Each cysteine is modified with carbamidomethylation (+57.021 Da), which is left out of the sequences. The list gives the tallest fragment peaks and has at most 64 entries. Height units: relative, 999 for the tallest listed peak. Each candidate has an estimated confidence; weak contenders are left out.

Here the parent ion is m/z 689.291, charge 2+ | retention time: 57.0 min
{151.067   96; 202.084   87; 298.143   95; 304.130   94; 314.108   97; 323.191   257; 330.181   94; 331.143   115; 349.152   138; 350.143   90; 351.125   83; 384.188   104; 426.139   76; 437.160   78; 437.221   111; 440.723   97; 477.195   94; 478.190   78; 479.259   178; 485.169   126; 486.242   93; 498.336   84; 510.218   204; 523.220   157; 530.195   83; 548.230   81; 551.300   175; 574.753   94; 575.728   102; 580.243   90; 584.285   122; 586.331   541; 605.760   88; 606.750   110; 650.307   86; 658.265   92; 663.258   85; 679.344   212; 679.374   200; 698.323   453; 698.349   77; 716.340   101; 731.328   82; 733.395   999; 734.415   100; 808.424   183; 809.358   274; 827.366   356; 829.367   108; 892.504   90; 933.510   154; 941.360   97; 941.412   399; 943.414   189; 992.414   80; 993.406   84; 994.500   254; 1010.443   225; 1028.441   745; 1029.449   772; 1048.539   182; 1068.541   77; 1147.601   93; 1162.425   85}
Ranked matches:
* DSFSNENFDFR 0.99
Mods: none
Formula: C60H80N16O22
Calculated mass: 1376.5633 Da
Backbone bonds with an ion: 6 of 10
Observed mass: 1376.567 Da
Fragment annotation:
1029.45: y8 isotope
1028.44: y8
698.32: y5
941.41: y7
827.37: y6
809.36: y6-H2O
1010.44: y8-H2O
349.15: int. FSN
584.29: y4
941.36: b8
437.16: b4
478.19: int. FSNE
Further peaks fit a co-eluting peptide: ETVDTVFPSNIR [z=2] - y5 586.33, y6 733.40, y8 933.51, y9 1048.54, y10 1147.60

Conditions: The proteins were cleaved with trypsin. The data come from timsTOF Pro.